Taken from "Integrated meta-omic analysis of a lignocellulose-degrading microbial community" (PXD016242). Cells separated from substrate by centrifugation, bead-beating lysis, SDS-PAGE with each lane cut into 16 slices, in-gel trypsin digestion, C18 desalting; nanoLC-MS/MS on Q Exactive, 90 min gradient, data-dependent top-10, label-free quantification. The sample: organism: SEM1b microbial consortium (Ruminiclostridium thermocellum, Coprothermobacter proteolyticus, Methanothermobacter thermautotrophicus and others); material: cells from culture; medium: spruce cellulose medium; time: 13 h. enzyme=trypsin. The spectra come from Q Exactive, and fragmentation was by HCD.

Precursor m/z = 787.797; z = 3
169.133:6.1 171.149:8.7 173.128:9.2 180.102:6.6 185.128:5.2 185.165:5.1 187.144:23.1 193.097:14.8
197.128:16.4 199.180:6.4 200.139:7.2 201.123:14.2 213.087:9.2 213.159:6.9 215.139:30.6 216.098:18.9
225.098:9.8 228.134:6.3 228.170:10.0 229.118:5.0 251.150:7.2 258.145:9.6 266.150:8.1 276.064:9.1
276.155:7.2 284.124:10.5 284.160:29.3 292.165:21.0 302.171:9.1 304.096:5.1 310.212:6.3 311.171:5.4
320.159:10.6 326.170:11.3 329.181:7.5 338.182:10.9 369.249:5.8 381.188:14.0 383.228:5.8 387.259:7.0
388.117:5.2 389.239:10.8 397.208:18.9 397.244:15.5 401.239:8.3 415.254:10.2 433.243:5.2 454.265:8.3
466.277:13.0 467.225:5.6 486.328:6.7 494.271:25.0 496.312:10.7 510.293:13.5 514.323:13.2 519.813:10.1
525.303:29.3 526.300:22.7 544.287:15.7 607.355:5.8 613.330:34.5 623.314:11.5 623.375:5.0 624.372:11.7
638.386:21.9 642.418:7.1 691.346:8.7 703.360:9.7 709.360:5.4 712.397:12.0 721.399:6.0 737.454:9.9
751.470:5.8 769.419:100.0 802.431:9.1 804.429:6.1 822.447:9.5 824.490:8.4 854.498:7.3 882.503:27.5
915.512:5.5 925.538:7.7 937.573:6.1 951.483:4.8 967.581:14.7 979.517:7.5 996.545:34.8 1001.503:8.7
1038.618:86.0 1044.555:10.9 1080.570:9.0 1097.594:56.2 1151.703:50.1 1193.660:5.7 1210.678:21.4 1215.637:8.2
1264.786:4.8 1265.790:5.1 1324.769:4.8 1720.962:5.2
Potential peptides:
- LTSIVKPDIAIITNIGVSHIEK, 99%
Mods: none; Molecular formula: C107H185N27O32; Calculated mass: 2360.3679 Da; Intensity explained: 70%; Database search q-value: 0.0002; Organism: Acetivibrio thermocellus; Order not fixed by the main ion series: L1-T2, P7-D8, E21-K22
Ions assigned: 276.155 is y2 +EK, 389.239 is y3 +I, 526.300 is y4 +H, 613.330 is y5 +S, 712.397 is y6 +V, 769.419 is y7 +G, 882.503 is y8 +I, 996.545 is y9 +N, 1097.594 is y10 +T, 1210.678 is y11 +I, 215.139 is b2 +LT, 302.171 is b3 +S, 415.254 is b4 +I, 514.323 is b5 +V, 642.418 is b6 +K, 854.498 is b8 +PD, 967.581 is b9 +I, 1038.618 is b10 +A, 519.813 is b10++, 1151.703 is b11 +I, 1264.786 is b12 +I, 258.145 is y2-H2O, 433.243 is y8-NH3++, 979.517 is y9-NH3, 1080.570 is y10-NH3, 1193.660 is y11-NH3, 197.128 is b2-H2O, 284.160 is b3-H2O, 397.244 is b4-H2O, 496.312 is b5-H2O, 187.144 is a2, 387.259 is a4, 486.328 is a5, 173.128 is internal-SI-CO, 185.128 is internal-IA, 185.165 is internal-IV-CO, 200.139 is internal-NI-CO, 201.123 is internal-SI, 213.087 is internal-PD, 213.159 is internal-IV, 216.098 is internal-TN, 225.098 is internal-SH, 228.134 is internal-NI, 228.170 is internal-VK, 229.118 is internal-DI, 251.150 is internal-HI, 311.171 is internal-ITN-H2O, 326.170 is internal-PDI, 329.181 is internal-ITN, 338.182 is internal-SHI, 381.188 is internal-GVSH, 397.208 is internal-PDIA, 401.239 is internal-TSIV, 454.265 is internal-KPDI, 467.225 is internal-SHIE, 510.293 is internal-PDIAI, 623.375 is internal-PDIAII, 1265.790 is b12 isotope